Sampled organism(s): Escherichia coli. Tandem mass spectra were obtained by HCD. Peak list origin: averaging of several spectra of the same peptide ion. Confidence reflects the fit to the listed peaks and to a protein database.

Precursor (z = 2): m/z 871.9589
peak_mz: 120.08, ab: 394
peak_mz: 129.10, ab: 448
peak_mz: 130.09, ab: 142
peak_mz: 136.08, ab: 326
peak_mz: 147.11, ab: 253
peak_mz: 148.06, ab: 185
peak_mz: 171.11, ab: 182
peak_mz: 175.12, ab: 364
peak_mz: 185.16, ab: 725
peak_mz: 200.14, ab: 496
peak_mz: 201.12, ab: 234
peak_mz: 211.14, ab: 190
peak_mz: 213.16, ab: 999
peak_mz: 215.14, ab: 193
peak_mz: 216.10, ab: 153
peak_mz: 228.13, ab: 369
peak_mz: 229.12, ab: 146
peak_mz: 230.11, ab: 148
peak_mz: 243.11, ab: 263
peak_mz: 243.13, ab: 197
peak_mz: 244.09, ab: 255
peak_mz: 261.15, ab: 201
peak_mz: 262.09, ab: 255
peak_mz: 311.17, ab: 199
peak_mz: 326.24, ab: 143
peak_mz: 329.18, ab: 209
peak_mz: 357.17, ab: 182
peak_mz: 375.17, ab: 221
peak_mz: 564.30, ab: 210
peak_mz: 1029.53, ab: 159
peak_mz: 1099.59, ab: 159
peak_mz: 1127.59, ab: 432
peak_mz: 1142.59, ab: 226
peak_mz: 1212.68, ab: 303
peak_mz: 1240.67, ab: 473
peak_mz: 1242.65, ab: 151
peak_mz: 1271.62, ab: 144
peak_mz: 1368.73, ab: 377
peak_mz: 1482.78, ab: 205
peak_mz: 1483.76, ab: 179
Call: VLIEQMREQIQNIE - 99%
Elemental formula: C74H127N21O25S | Matched intensity: 58% | Cleavages seen: 8 of 13 | Stretches of unproven order: V1-L2, E4-M6, R7-Q9
Interpreted peaks: b2 at 213.16; a2 at 185.16; internal NI-CO at 200.14; b10 at 1240.67; b9 at 1127.59; b11 at 1368.73; internal NI at 228.13; a10 at 1212.68; internal QN at 243.11; b9++ at 564.30; b12 at 1482.78; y2 at 261.15; y2-H2O at 243.13; y1 at 148.06; y3-H2O at 357.17; b12 isotope at 1483.76; y8 at 1029.53; a9 at 1099.59; y10-NH3 at 1271.62; b3 at 326.24